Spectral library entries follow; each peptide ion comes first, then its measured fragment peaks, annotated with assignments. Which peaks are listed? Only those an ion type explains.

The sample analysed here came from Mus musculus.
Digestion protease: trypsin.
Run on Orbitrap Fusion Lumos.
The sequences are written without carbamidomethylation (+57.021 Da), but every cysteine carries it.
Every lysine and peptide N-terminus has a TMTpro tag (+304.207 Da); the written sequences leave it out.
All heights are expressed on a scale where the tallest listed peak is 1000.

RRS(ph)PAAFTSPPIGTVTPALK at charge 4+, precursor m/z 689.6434
120.080 72 [immonium F]
141.102 88 [int PA-CO]
169.097 137 [int PA]
201.123 49 [int TV]
270.144 54 [int TPA]
305.214 148 [cleaved tag]
451.319 675 [y1]
512.273 88 [b6++]
564.403 428 [y2]
635.440 279 [y3]
686.436 76 [b3-H3PO4]
732.493 970 [y4]
833.540 221 [y5]
1170.609 88 [b7]
1253.646 131 [b8-H2O]
1260.712 120 [b9-H3PO4]
1340.677 1000 [b9-H2O]
1358.688 188 [b9]
1437.730 207 [b10-H2O]
1455.741 104 [b10]
1552.796 53 [b11]
1567.900 52 [b12-H3PO4]
1624.922 52 [b13-H3PO4]
1722.899 101 [b13]
1725.969 51 [b14-H3PO4]
1805.935 354 [b14-H2O]
Estimated probability: 0.98